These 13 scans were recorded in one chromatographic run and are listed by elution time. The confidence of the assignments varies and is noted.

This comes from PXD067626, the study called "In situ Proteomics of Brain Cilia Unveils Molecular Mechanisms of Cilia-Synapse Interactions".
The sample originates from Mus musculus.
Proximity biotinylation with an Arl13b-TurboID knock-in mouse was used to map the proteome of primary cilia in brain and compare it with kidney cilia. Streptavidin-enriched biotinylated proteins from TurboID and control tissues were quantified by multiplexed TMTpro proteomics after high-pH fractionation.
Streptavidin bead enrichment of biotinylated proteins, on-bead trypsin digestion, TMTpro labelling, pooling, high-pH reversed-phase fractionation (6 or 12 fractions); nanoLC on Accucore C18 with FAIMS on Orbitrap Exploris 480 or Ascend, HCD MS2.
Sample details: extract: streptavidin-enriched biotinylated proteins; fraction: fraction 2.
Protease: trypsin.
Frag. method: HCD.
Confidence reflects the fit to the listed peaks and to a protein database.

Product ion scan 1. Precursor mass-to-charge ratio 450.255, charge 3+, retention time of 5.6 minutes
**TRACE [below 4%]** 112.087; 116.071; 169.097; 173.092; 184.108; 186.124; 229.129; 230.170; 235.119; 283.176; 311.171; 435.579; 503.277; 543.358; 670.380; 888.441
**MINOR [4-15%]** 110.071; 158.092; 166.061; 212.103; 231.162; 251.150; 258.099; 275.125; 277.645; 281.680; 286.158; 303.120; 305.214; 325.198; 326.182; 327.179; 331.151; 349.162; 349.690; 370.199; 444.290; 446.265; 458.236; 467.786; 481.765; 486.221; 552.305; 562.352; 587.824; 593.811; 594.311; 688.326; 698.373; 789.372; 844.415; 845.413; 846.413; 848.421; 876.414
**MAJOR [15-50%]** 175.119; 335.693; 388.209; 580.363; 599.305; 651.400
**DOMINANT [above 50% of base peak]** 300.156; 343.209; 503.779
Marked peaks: 175.119: y1, 343.209: y3, 458.236: y4, 688.326: y6, 789.372: y7, 888.441: y8, 231.162: b1^2, 446.265: b5^2, 503.779: b6^2, 552.305: b7^2, 587.824: b8^2, 158.092: y1-NH3, 229.129: y2-NH3, 325.198: y3-H2O, 326.182: y3-NH3, 543.358: b2-NH3, 112.087: Imm-R-NH3, 305.214: tag ion
ID: (tmtpro)-RVTTEDPAR (99%)
Modified residues: a TMTpro tag on the N-terminus
Matched intensity: 39%

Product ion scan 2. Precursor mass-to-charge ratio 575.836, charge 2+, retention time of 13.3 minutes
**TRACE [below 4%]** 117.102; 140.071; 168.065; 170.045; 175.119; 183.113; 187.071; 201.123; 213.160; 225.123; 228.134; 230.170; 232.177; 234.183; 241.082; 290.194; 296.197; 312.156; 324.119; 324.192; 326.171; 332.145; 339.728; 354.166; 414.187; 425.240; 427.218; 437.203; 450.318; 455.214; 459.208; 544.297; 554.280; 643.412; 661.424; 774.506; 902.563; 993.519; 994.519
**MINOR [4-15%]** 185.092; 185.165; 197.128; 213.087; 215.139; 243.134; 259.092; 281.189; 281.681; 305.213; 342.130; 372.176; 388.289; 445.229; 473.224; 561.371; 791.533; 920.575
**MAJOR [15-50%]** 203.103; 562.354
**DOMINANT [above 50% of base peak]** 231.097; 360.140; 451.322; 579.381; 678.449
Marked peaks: 451.322: y1, 579.381: y2, 678.449: y3, 791.533: y4, 920.575: y5, 231.097: b2, 360.140: b3, 473.224: b4, 561.371: y2-H2O, 562.354: y2-NH3, 661.424: y3-NH3, 774.506: y4-NH3, 902.563: y5-H2O, 213.087: b2-H2O, 342.130: b3-H2O, 455.214: b4-H2O, 554.280: b5-H2O, 203.103: a2, 332.145: a3, 445.229: a4, 185.165: int IV-CO, 213.160: int IV, 215.139: int EI-CO, 225.123: int EI-H2O, 228.134: int VQ, 241.082: int EE-H2O, 243.134: int EI, 259.092: int EE, 354.166: int EEI-H2O, 372.176: int EEI, 305.213: tag ion
ID: TEEIVQK(tmtpro) (99%)
Modified residues: a TMTpro tag on K7
Matched intensity: 88%

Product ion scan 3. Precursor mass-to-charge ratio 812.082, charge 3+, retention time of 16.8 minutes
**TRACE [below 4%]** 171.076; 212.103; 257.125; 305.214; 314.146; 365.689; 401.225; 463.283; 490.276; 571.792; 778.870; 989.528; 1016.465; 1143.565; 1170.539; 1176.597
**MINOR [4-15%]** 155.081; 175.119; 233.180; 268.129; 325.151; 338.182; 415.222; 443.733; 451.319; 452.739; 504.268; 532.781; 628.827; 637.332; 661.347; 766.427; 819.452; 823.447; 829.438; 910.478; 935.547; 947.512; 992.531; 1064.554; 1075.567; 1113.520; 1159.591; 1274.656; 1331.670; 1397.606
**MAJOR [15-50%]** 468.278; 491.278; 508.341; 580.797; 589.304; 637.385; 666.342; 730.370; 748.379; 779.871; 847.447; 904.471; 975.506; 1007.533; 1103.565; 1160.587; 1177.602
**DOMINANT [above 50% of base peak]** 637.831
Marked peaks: 451.319: y1, 508.341: y2, 637.385: y3, 766.427: y4, 823.447: y5, 910.478: y6, 1007.533: y7, 504.268: y7^2, 1064.554: y8, 532.781: y8^2, 1177.602: y9, 589.304: y9^2, 1274.656: y10, 637.831: y10^2, 1331.670: y11, 666.342: y11^2, 730.370: y12^2, 491.278: b2, 661.347: b4, 748.379: b5, 847.447: b6, 904.471: b7, 975.506: b8, 1103.565: b9, 1160.587: b10, 989.528: y7-H2O, 1159.591: y9-H2O, 580.797: y9-NH3^2, 628.827: y10-H2O^2, 829.438: b6-H2O, 1143.565: b10-NH3, 463.283: a2, 819.452: a6, 947.512: a8, 1075.567: a9, 155.081: int GP, 171.076: int P(ox)G, 257.125: int GAQ, 268.129: int GPP(ox), 314.146: int GAQG, 325.151: int GPP(ox)G, 305.214: tag ion
ID: (tmtpro)-GEP(ox)GSVGAQGPP(ox)GPSGEEGK(tmtpro) (75%)

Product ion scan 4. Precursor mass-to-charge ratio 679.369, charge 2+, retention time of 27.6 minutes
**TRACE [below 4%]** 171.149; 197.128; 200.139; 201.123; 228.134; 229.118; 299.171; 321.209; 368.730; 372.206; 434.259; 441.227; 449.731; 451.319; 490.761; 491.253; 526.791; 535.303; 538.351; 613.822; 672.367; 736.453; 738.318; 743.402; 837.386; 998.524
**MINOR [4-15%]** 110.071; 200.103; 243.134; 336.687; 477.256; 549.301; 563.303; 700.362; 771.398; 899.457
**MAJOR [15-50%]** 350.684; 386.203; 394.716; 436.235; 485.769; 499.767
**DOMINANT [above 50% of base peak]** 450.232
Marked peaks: 434.259: b1, 563.303: b2, 700.362: b3, 771.398: b4, 386.203: b4^2, 899.457: b5, 450.232: b5^2, 998.524: b6, 499.767: b6^2, 549.301: b7^2, 613.822: b8^2, 243.134: y2-H2O, 441.227: b5-H2O^2, 490.761: b6-H2O^2, 491.253: b6-NH3^2, 535.303: a2, 672.367: a3, 743.402: a4, 200.103: int AQ, 200.139: int QV-CO, 201.123: int VE-CO, 228.134: int QV, 229.118: int VE, 299.171: int AQV, 436.235: int HAQV, 110.071: Imm-H
ID: (tmtpro)-EEHAQVVEL (99%)
Modified residues: a TMTpro tag on the N-terminus
Matched intensity: 73%

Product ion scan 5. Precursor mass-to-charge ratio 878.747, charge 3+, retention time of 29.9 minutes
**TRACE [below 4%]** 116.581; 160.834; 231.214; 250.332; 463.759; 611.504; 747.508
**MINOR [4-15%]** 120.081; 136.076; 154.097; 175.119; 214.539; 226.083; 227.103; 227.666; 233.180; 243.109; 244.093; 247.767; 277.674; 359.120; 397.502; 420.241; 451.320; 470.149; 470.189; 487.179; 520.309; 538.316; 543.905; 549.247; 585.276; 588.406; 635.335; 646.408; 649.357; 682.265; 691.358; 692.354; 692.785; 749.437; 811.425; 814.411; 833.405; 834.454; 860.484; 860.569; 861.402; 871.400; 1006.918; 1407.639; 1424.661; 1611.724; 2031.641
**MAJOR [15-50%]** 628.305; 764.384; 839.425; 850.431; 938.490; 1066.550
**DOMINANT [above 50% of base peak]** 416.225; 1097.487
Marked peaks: 175.119: y1, 416.225: y4, 628.305: y6, 1097.487: y10, 549.247: y10^2, 520.309: b2, 635.335: b3, 692.354: b4, 839.425: b5, 938.490: b6, 1066.550: b7, 1424.661: b10, 1407.639: b10-NH3, 811.425: a5, 226.083: int NE-H2O, 227.103: int PE, 243.109: int QN, 244.093: int NE, 359.120: int NED, 470.189: int PEQD, 487.179: int QNED, 682.265: int PEQDPD, 120.081: Imm-F
ID: (tmtpro)-TNN(deam)GFVQNEDIPEQDPDPGSR (98%)
Modified residues: a TMTpro tag on the N-terminus and deamidation on N3
Matched intensity: 61%

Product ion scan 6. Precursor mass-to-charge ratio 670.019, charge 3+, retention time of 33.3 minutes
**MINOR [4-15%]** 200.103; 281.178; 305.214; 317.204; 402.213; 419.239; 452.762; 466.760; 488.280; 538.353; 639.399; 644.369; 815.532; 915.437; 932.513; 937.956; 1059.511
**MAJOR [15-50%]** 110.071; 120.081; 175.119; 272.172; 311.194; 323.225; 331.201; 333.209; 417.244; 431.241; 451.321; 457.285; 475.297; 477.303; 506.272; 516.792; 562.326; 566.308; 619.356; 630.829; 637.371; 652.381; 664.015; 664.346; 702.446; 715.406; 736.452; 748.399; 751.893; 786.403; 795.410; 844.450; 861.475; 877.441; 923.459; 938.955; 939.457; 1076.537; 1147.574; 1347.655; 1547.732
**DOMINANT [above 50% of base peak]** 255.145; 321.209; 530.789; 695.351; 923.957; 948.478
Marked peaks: 175.119: y1, 272.172: y2, 419.239: y3, 506.272: y4, 619.356: y5, 748.399: y6, 877.441: y7, 948.478: y8, 1076.537: y9, 1147.574: y10, 1347.655: y12, 1547.732: y14, 331.201: b3^2, 861.475: b5, 431.241: b5^2, 932.513: b6, 466.760: b6^2, 530.789: b7^2, 566.308: b8^2, 630.829: b9^2, 695.351: b10^2, 751.893: b11^2, 795.410: b12^2, 255.145: y2-NH3, 402.213: y3-NH3, 1059.511: y9-NH3, 644.369: b3-NH3, 715.406: b4-NH3, 844.450: b5-NH3, 786.403: b12-H2O^2, 664.015: prec-H2O^3, 664.346: prec-NH3^3, 200.103: int AQ, 120.081: Imm-F, 305.214: tag ion
ID: (tmtpro)-RAEAEAQAEELSFPR (99%)
Modified residues: a TMTpro tag on the N-terminus
Matched intensity: 57%

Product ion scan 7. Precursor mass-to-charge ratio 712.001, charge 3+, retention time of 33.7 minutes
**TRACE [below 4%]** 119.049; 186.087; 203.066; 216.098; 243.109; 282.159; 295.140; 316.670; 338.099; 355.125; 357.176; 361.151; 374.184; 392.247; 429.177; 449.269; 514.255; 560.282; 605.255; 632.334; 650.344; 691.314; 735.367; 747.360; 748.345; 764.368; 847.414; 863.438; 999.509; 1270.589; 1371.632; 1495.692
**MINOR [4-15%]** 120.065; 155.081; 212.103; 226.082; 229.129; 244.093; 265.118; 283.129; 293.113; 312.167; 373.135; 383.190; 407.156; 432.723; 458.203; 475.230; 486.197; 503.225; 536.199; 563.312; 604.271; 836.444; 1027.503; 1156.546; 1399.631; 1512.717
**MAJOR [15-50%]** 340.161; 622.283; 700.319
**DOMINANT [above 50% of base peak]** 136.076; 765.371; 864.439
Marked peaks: 120.065: y1, 283.129: y2, 622.283: y6, 735.367: y7, 392.247: b1, 449.269: b2, 563.312: b3, 650.344: b4, 765.371: b5, 864.439: b6, 1027.503: b7, 1156.546: b8, 1270.589: b9, 1399.631: b10, 1512.717: b11, 265.118: y2-H2O, 604.271: y6-H2O, 605.255: y6-NH3, 632.334: b4-H2O, 747.360: b5-H2O, 748.345: b5-NH3, 847.414: b6-NH3, 1495.692: b11-NH3, 836.444: a6, 999.509: a7, 1371.632: a10, 155.081: int PG, 186.087: int GQ, 203.066: int SD, 212.103: int PGG, 216.098: int EN-CO, 226.082: int EN-H2O, 243.109: int GGQ, 244.093: int EN, 293.113: int YE, 340.161: int PGGQ, 355.125: int ENE-H2O, 357.176: int NEI, 373.135: int ENE, 407.156: int YEN, 503.225: int PGGQY, 536.199: int YENE, 136.076: Imm-Y
ID: (tmtpro)-SGNSDVYENEIPGGQYT (99%)
Modified residues: a TMTpro tag on the N-terminus
Matched intensity: 83%

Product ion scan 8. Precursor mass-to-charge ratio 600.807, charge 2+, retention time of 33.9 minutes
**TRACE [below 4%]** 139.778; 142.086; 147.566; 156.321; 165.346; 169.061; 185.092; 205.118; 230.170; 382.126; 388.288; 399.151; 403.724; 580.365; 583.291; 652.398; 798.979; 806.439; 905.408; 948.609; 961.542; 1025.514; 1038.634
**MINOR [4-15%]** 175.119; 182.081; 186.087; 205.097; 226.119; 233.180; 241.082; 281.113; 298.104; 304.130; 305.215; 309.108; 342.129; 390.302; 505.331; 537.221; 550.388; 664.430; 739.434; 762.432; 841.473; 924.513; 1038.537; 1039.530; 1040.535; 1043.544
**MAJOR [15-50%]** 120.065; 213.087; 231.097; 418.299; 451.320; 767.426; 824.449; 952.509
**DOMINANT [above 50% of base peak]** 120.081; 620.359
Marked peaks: 120.065: y1, 418.299: b1, 505.331: b2, 620.359: b3, 767.426: b4, 824.449: b5, 952.509: b6, 231.097: y2-H2O, 806.439: b5-H2O, 390.302: a1, 739.434: a4, 924.513: a6, 186.087: int GQ, 205.097: int FG, 120.081: Imm-F, 305.215: tag ion
ID: (tmtpro)-LSDFGQET (99%)
Modified residues: a TMTpro tag on the N-terminus
Matched intensity: 59%

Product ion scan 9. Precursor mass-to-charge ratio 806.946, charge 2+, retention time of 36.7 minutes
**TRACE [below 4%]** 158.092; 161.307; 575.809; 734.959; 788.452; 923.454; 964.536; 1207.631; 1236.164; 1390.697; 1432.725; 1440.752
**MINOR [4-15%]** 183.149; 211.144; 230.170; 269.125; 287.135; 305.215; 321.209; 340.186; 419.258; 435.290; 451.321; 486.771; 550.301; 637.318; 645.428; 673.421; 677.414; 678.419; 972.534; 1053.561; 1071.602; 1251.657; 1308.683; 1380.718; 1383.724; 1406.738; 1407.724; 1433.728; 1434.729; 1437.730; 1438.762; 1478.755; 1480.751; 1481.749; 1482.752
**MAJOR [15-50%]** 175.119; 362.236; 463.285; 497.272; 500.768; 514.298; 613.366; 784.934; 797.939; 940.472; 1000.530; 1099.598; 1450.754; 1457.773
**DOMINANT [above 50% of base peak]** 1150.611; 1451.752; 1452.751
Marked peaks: 175.119: y1, 514.298: y4, 613.366: y5, 940.472: y8, 1053.561: y9, 1150.611: y10, 575.809: y10^2, 1251.657: y11, 362.236: b1, 463.285: b2, 673.421: b4, 788.452: b5, 1000.530: b7, 1099.598: b8, 1438.762: b11, 158.092: y1-NH3, 287.135: y2-NH3, 497.272: y4-NH3, 923.454: y8-NH3, 435.290: a2, 645.428: a4, 972.534: a7, 1071.602: a8, 797.939: prec-H2O^2, 183.149: int PL-CO, 211.144: int PL, 340.186: int PLE, 637.318: int PLDT(-h2o)EV, 305.215: tag ion
ID: (tmtpro)-GTPLDT(-h2o)EVPLER (55%); alternatively (tmtpro)-GTPLDTE(-h2o)VPLER (30%)
Positional isomers that this scan does not fully resolve.

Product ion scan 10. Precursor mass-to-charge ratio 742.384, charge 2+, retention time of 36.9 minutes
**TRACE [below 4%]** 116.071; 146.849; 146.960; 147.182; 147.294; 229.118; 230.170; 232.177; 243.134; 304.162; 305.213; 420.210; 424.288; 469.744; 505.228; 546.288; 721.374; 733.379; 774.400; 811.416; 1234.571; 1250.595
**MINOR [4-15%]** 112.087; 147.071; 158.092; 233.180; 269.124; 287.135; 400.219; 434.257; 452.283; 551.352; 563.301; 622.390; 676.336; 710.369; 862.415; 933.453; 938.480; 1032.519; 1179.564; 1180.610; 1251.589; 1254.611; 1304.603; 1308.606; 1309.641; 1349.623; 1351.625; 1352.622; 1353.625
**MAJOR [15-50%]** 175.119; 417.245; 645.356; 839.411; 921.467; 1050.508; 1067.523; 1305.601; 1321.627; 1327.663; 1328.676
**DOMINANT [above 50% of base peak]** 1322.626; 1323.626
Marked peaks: 175.119: y1, 304.162: y2, 417.245: y3, 546.288: y4, 645.356: y5, 774.400: y6, 921.467: y7, 1050.508: y8, 434.257: b1, 563.301: b2, 710.369: b3, 839.411: b4, 938.480: b5, 1067.523: b6, 1180.610: b7, 1309.641: b8, 158.092: y1-NH3, 287.135: y2-NH3, 400.219: y3-NH3, 811.416: a4, 733.379: prec-H2O^2, 505.228: int EFEV, 112.087: Imm-R-NH3, 305.213: tag ion
ID: (tmtpro)-EEFEVELER (99%)
Modified residues: a TMTpro tag on the N-terminus
Matched intensity: 37%

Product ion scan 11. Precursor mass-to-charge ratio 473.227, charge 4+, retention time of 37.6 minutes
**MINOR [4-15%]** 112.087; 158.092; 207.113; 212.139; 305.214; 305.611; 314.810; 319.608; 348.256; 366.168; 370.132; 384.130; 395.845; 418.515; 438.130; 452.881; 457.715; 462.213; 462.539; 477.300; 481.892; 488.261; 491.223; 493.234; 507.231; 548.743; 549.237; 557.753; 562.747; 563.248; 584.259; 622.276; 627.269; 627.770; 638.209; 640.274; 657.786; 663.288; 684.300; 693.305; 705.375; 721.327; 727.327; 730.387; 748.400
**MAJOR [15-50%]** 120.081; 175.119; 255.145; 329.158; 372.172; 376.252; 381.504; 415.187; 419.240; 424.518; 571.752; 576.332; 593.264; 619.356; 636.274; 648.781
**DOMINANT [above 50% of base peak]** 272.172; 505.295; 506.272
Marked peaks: 175.119: y1, 272.172: y2, 419.240: y3, 506.272: y4, 619.356: y5, 748.400: y6, 593.264: y10^2, 657.786: y11^2, 693.305: y12^2, 376.252: b1, 505.295: b2, 576.332: b3, 705.375: b4, 158.092: y1-NH3, 255.145: y2-NH3, 488.261: y4-H2O, 730.387: y6-H2O, 548.743: y9-H2O^2, 549.237: y9-NH3^2, 584.259: y10-H2O^2, 648.781: y11-H2O^2, 684.300: y12-H2O^2, 348.256: a1, 477.300: a2, 438.130: int AQAE(ca), 112.087: Imm-R-NH3, 120.081: Imm-F, 305.214: tag ion
ID: (tmtpro)-AEAEAQAEELSFPR with a calcium ion in place of two protons (+37.947 Da); the site is not settled (90%)

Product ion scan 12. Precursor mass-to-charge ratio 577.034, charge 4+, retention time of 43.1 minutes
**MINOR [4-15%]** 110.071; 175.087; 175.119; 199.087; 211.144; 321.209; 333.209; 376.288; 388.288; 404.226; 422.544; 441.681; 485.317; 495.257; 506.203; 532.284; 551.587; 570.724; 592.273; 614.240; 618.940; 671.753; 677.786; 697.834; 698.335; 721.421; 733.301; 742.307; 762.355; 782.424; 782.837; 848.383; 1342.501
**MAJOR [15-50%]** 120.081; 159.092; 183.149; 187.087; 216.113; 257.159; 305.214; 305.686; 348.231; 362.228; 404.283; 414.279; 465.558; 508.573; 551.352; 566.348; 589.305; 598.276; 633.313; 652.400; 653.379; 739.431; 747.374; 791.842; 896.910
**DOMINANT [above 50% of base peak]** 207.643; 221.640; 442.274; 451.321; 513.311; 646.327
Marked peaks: 451.321: y1, 566.348: y2, 653.379: y3, 782.424: y4, 742.307: y9^2, 791.842: y10^2, 848.383: y11^2, 896.910: y12^2, 442.274: b1, 221.640: b1^2, 513.311: b2, 257.159: b2^2, 305.686: b3^2, 362.228: b4^2, 495.257: b6^2, 633.313: b8^2, 697.834: b9^2, 762.355: b10^2, 733.301: y9-H2O^2, 782.837: y10-H2O^2, 414.279: a1, 485.317: a2, 183.149: int PL-CO, 211.144: int PL, 110.071: Imm-H, 120.081: Imm-F, 305.214: tag ion, 698.335: b9^2 13C
ID: (tmtpro)-HAPLVEFEEEESDK(tmtpro) with a calcium ion in place of two protons (+37.947 Da); the site is not settled (90%)

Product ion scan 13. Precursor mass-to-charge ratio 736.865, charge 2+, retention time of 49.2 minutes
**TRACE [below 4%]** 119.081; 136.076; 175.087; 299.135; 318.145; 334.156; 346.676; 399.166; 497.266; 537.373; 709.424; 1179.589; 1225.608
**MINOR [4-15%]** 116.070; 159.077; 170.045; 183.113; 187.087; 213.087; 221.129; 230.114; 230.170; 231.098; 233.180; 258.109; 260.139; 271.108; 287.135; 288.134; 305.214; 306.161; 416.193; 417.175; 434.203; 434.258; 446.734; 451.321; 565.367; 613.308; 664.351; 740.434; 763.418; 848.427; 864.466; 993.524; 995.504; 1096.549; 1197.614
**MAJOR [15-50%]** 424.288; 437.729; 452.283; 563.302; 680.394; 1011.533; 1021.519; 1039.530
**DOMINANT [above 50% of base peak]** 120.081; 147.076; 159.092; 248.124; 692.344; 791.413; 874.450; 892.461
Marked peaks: 147.076: y1, 248.124: y2, 434.203: y3, 434.258: b1, 563.302: b2, 692.344: b3, 791.413: b4, 892.461: b5, 1039.530: b6, 1225.608: b7, 230.114: y2-H2O, 231.098: y2-NH3, 416.193: y3-H2O, 417.175: y3-NH3, 874.450: b5-H2O, 1021.519: b6-H2O, 664.351: a3, 763.418: a4, 864.466: a5, 1011.533: a6, 1197.614: a7, 260.139: int WT-CO, 288.134: int WT, 306.161: int FW-CO, 334.156: int FW, 120.081: Imm-F, 159.092: Imm-W, 305.214: tag ion
ID: (tmtpro)-EEEVTFWTQ (99%)
Modified residues: a TMTpro tag on the N-terminus
Matched intensity: 77%